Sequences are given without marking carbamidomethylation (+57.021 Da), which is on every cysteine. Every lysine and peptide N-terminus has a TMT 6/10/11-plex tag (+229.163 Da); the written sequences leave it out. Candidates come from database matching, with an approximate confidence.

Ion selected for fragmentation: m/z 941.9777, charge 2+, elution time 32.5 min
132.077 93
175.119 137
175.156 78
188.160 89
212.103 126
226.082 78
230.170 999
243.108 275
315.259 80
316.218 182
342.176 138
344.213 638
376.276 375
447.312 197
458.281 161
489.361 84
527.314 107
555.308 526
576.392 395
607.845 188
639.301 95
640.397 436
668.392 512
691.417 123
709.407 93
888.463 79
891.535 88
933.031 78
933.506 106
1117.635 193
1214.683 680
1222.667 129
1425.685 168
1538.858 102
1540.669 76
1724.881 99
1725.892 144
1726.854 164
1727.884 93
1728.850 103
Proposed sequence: IDGSQSAGPEFQYVR
How sure: tentative
Identified fragments: 230.170 whole tag; 1425.685 y13+; 458.281 b2+; 175.119 y1+; 315.259 a1+; 888.463 b7+

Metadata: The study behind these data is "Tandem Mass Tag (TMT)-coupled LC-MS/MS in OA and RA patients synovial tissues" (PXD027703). The biological source of the sample is Homo sapiens. Conditions of this sample: run type: fraction series; material: synovial tissue; mixed groups: rheumatoid arthritis pools and osteoarthritis pools; extract: high pH reversed-phase peptide fraction. Digest: trypsin. Data were collected with HCD fragmentation on Q Exactive.